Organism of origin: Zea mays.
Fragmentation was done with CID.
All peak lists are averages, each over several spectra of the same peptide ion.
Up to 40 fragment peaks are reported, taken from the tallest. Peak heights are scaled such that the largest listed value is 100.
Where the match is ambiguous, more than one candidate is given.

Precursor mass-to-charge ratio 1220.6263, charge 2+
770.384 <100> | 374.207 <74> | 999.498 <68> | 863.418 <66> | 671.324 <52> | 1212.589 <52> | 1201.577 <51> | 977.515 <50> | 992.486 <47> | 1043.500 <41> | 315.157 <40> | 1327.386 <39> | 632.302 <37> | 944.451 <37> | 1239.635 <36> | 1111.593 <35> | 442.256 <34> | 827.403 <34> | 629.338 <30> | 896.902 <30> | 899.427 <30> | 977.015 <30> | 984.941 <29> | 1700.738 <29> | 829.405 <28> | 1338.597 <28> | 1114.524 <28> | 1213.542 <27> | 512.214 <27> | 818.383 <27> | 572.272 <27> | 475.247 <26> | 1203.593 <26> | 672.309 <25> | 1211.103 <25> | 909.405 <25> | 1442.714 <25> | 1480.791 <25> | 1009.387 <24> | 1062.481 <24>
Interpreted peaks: 944.451: y8, 1043.500: y9 +V, 1201.577: y11 +GT, 1442.714: y13 +IQ, 999.498: y18++, 671.324: b7, 770.384: b8 +V, 899.427: b9 +E, 1111.593: b11 +VI, 1239.635: b12 +Q, 827.403: y15-NH3++
Rank 1: ANGVTDIVEVIQGTVEDVDLPEK
Confidence: 90%
Mods: none; Monoisotopic mass: 2439.2381 Da; Matched intensity: 34%; Cleavages seen: 9 of 22; Residues whose order the peaks leave open: A1-T5, D6-I7, G13-T14, E16-K23